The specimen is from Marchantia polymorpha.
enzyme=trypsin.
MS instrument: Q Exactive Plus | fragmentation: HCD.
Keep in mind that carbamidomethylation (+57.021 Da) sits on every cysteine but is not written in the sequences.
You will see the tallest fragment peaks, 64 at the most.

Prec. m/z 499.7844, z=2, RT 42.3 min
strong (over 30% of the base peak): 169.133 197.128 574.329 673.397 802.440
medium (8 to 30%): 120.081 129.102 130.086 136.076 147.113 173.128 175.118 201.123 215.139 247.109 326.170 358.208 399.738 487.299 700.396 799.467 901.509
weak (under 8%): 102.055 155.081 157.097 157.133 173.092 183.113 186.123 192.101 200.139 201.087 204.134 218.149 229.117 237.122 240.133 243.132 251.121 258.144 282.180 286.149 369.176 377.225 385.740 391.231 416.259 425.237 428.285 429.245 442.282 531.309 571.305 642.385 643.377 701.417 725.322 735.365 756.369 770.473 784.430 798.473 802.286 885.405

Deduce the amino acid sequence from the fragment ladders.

Converting the precursor at m/z 499.7844 (2+) to neutral mass gives 997.554 Da.

Reading from the C-terminal end, the y series starts at water plus a proton (19.018):
y1 175.118: +156.100 = R
y3 416.259: +241.141 = a gap that could be L/I + Q
y4 487.299: +71.040 = A
y5 574.329: +87.030 = S
y6 673.397: +99.068 = V
y7 802.440: +129.043 = E
y8 901.509: +99.069 = V
Intact peptide (MH+) less the final y ion: 97.05 = P

b ladder, read from the N-terminal end, beginning with a proton (1.007):
b2 197.128: +196.121 = a gap that could be P + V
b3 326.170: +129.042 = E
b4 425.237: +99.067 = V

So far the sequence reads PVEVSA<gap 241.141>R, with masses in place of the unread parts.

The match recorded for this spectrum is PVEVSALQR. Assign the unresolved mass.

241.141 = LQ (calculated 241.143)
Peptide mass: 997.556 Da (calculated).

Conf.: secure
Fragment annotation: imm. E (102.055), a2 (169.133), y1 (175.118), b2 (197.128), internal VE-CO (201.123), internal VE (229.117), internal VSA-H2O (240.133), internal VSA (258.144), y2-NH3 (286.149), b3 (326.170), y3 (416.259), b4 (425.237), y4 (487.299), y5 (574.329), y6 (673.397), y7-H2O (784.430), y7 (802.440), y8 (901.509)